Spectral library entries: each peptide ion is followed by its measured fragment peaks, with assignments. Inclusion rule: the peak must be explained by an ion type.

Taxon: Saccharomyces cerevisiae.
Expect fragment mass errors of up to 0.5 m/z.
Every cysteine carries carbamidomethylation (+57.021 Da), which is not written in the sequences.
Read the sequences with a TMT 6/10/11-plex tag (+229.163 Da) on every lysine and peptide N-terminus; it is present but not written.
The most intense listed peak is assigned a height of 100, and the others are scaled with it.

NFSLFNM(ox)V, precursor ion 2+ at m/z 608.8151
265.22;4 = y2,379.08;13 = y3,491.29;5 = b2,509.20;6 = y4-NH3,526.19;11 = y4,550.24;100 = a3,599.98;44 = prec-H2O^2,639.24;4 = y5
691.40;22 = b4,726.39;2 = y6,838.43;22 = b5,952.51;10 = b6
Posterior probability: 99%